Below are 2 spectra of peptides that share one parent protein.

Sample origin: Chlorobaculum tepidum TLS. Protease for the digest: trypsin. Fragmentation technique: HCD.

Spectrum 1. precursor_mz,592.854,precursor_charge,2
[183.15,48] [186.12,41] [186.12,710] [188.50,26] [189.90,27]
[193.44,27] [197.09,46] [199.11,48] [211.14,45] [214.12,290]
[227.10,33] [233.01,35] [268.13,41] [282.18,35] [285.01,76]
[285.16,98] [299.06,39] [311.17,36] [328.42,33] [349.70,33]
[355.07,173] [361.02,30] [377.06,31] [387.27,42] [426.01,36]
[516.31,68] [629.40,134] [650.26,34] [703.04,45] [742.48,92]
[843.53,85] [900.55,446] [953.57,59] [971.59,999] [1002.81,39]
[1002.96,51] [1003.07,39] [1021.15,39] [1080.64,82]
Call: NVAGTLLEVLR [high, 99%]
Peak annotations:
[183.15,48][unknown] [186.12,41][unknown] [186.12,710][a2] [188.50,26][unknown] [189.90,27][unknown]
[193.44,27][unknown] [197.09,46][b2-NH3] [199.11,48][unknown] [211.14,45][unknown] [214.12,290][b2]
[227.10,33][unknown] [233.01,35][unknown] [268.13,41][b3-NH3] [282.18,35][unknown] [285.01,76][unknown]
[285.16,98][b3] [299.06,39][unknown] [311.17,36][unknown] [328.42,33][unknown] [349.70,33][unknown]
[355.07,173][unknown] [361.02,30][unknown] [377.06,31][unknown] [387.27,42][y3] [426.01,36][unknown]
[516.31,68][y4] [629.40,134][y5] [650.26,34][unknown] [703.04,45][unknown] [742.48,92][y6]
[843.53,85][y7] [900.55,446][y8] [953.57,59][y9-H2O] [971.59,999][y9] [1002.81,39][unknown]
[1002.96,51][unknown] [1003.07,39][unknown] [1021.15,39][unknown] [1080.64,82][unknown]

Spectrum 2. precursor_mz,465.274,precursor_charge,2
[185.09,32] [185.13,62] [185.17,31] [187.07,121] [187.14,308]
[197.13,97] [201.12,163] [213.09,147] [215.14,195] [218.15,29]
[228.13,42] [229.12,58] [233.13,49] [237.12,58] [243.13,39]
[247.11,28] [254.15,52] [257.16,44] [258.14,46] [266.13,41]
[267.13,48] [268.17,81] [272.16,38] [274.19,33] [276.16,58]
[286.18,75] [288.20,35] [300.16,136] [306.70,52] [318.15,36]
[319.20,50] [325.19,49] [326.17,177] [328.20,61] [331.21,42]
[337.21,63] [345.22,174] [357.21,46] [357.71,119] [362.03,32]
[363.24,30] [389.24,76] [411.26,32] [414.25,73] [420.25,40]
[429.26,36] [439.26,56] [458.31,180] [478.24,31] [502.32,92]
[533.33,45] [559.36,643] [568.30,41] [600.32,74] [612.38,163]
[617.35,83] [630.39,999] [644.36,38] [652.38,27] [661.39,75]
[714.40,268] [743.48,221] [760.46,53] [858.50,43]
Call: ADIATLAVR [high, 99%]
Peak annotations:
[185.09,32][unknown] [185.13,62][IA internal] [185.17,31][unknown] [187.07,121][b2] [187.14,308][unknown]
[197.13,97][unknown] [201.12,163][DI-CO internal] [213.09,147][unknown] [215.14,195][unknown] [218.15,29][unknown]
[228.13,42][unknown] [229.12,58][DI internal] [233.13,49][unknown] [237.12,58][unknown] [243.13,39][unknown]
[247.11,28][unknown] [254.15,52][unknown] [257.16,44][y2-NH3] [258.14,46][unknown] [266.13,41][unknown]
[267.13,48][unknown] [268.17,81][IAT-H2O internal] [272.16,38][a3] [274.19,33][y2] [276.16,58][unknown]
[286.18,75][IAT internal] [288.20,35][unknown] [300.16,136][b3] [306.70,52][y6-H2O^2] [318.15,36][unknown]
[319.20,50][unknown] [325.19,49][unknown] [326.17,177][unknown] [328.20,61][y3-NH3] [331.21,42][unknown]
[337.21,63][unknown] [345.22,174][y3] [357.21,46][ATLA internal] [357.71,119][unknown] [362.03,32][unknown]
[363.24,30][y7-H2O^2] [389.24,76][unknown] [411.26,32][unknown] [414.25,73][unknown] [420.25,40][unknown]
[429.26,36][unknown] [439.26,56][unknown] [458.31,180][y4] [478.24,31][unknown] [502.32,92][unknown]
[533.33,45][unknown] [559.36,643][y5] [568.30,41][unknown] [600.32,74][unknown] [612.38,163][y6-H2O]
[617.35,83][unknown] [630.39,999][y6] [644.36,38][unknown] [652.38,27][unknown] [661.39,75][unknown]
[714.40,268][unknown] [743.48,221][y7] [760.46,53][unknown] [858.50,43][y8]
Looks chimeric with: ITPDILEK (2+), giving b2 215.14, y2 276.16, y3 389.24, y4 502.32, y5 617.35, y6 714.40

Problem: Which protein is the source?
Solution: Acyltransferase, HtrB/MsbB family (CT0211, Q8KFV9).

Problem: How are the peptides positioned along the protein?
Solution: NVAGTLLEVLR (91-101), ADIATLAVR (274-282).

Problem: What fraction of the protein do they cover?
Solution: The protein has 310 residues and they cover 20 of them (6%).